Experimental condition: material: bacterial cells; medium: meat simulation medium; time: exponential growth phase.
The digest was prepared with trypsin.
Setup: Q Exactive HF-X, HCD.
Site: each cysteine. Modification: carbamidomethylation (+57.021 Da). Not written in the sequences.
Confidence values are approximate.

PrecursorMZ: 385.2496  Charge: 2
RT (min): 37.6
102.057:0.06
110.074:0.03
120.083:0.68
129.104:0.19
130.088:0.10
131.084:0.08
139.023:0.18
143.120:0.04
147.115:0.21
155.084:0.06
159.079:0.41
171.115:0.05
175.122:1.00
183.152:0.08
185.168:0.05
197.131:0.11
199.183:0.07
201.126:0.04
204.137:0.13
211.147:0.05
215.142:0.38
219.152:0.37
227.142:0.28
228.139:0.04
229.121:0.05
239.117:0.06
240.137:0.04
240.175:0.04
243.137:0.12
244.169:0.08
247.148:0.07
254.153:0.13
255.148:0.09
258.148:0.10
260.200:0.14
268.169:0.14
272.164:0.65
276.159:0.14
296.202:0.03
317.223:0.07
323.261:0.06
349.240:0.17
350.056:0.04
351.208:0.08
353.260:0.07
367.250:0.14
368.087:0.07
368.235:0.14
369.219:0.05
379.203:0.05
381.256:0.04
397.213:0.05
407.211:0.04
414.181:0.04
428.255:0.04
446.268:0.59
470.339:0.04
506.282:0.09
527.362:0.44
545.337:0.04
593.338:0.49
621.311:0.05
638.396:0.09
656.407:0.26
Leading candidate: LEGPIIK
Certainty: 99%
PTMs: none
Molecular formula: C36H64N8O10
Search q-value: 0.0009
Source protein: Fructose-1,6-bisphosphatase class 3 (fbp, A0AAW8R9Z4)
Organism: Carnobacterium divergens
Residues the ladder does not order: none
Marked peaks:
- E immonium, 102.057
- y1-18, 129.104
- y1-17, 130.088
- y1, 147.115
- a2, 215.142
- b2, 243.137
- y2, 260.200
- int. GPI, 268.169
- a3, 272.164
- a4, 369.219
- b4-18, 379.203
- int. GPII, 381.256
- b4, 397.213
- y4, 470.339
- y5, 527.362
- y6-18, 638.396
- y6, 656.407